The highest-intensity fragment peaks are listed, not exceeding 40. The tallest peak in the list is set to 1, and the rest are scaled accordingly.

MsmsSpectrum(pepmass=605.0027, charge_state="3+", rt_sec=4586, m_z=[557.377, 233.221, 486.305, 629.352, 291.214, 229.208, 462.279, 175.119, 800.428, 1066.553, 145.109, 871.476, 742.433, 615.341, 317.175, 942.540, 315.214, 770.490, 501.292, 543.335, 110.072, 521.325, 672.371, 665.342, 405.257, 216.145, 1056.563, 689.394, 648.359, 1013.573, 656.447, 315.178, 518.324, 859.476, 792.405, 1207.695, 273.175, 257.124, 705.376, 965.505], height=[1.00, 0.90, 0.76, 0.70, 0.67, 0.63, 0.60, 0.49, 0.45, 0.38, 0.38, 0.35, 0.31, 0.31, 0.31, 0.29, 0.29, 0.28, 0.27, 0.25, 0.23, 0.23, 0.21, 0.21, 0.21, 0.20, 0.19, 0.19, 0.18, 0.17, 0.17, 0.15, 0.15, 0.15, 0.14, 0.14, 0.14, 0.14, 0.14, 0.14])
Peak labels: 175.119 y1 +R, 557.377 y5, 656.447 y6 +V, 770.490 y7 +N, 942.540 y9 +GD, 1013.573 y10 +A, 486.305 b3 +[+144.1021]-LLD, 615.341 b4 +E, 672.371 b5 +G, 800.428 b6 +Q, 871.476 b7 +A, 257.124 int. GQA, 145.109 whole tag
Shortlist:
#1 [+144.1021]-LLDEGQAGDNVGVLLR | almost certain, 99%
Theoretical neutral mass: 1811.9863 Da | Matched intensity: 38% | Bond coverage: 9 of 15
Looks chimeric with: [+144.1021]-AVWQLEQGASVAGANSGWGNK[+144.1021], 4+, precursor 605.31. Ions: 291.214 y1, 315.214 b2, 405.257 y2, 462.279 y3, 501.292 b3, 629.352 b4, 648.359 y4, 742.433 b5, 1056.563 b8

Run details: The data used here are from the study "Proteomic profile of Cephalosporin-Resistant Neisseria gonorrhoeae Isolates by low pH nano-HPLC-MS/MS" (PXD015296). organism=Neisseria gonorrhoeae. The study compares the whole-cell proteomes of three extended-spectrum cephalosporin-resistant Neisseria gonorrhoeae clinical isolates with the susceptible reference strain ATCC 49226 to explore resistance mechanisms. All four strains were labelled with iTRAQ 4plex, mixed, and fractionated by high-pH reversed-phase chromatography before low-pH nano-LC-MS/MS. Conditions of this sample: material: cells; medium: GC agar; time: 20 h growth; extract: whole-cell lysate, tryptic peptides; itraq channels: reference strain ATCC 49226 (114) and three cephalosporin-resistant clinical isolates (115, 116, 117). Proteolytic enzyme: trypsin. Acquisition instrument: Q Exactive.